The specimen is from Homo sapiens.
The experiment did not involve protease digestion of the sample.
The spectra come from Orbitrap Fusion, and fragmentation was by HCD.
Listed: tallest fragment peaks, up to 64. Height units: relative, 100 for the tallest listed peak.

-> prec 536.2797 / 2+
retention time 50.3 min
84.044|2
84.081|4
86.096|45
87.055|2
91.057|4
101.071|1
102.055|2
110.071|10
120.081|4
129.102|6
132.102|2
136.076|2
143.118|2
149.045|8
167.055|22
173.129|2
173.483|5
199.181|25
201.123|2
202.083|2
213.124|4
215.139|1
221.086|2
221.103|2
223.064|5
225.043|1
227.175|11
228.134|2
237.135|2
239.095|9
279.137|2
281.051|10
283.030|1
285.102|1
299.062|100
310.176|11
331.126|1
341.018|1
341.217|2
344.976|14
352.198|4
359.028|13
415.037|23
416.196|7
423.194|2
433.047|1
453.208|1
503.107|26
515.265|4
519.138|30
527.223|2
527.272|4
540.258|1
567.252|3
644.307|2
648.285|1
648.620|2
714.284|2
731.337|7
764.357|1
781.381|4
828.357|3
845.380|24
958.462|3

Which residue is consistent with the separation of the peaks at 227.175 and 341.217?
Between the peaks lies a gap of 114.042, matching asparagine (N), for which the residue mass is 114.043.

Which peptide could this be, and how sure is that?
LLNSEVHM(ox)L
Match probability: 0.99

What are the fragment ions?
y1+ (132.102), y2+ (279.137), y3+ (416.196), y4+ (515.265), y5+ (644.307), y6+ (731.337), y7+ (845.380), y7++ (423.194), y8+ (958.462), b2+ (227.175), b3+ (341.217), y2-CH4SO+ (215.139), y3-CH4SO+ (352.198), y7-CH4SO+ (781.381), y7-NH3+ (828.357), a2+ (199.181), precursor-H2O++ (527.272), int. NSE (331.126), int. SEVH (453.208), imm E-H2O (84.044), imm L/I (86.096), imm N (87.055), imm E (102.055), imm H (110.071)